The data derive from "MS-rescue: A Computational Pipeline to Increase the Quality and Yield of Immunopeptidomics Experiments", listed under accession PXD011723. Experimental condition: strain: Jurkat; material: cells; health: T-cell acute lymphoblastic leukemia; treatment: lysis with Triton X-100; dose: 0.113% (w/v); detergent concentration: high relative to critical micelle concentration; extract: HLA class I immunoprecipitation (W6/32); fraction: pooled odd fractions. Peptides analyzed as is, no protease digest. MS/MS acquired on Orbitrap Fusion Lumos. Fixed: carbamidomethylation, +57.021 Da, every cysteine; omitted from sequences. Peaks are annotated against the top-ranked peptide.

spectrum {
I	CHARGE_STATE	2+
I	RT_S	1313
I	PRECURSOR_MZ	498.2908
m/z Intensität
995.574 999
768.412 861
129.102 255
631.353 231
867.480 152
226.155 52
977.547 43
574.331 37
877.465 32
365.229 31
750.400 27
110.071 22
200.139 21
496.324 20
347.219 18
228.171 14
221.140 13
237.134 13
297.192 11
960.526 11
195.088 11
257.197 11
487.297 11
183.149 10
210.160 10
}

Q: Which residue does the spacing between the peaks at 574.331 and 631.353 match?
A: The match is glycine (G): gap 57.022, residue mass 57.021.

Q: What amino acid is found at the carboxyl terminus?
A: The residue is glycine (G).

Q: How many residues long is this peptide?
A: The peptide is 10 residues long.

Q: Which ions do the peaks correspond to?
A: immonium H (110.071) | int HG (195.088) | b2-H2O (210.160) | b2 (228.171) | int VH (237.134) | b3-H2O (347.219) | b3 (365.229) | y5 (487.297) | y6 (574.331) | y7 (631.353) | y8-H2O (750.400) | y8 (768.412) | y9 (867.480) | precursor (995.574)

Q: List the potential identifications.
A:
- KVHGSLARAG - very high, 99%

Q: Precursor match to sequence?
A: Calculation gives m/z 498.2909, hence an error of -0.2 ppm.

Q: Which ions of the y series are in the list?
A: y5, y6, y7, y8 and y9.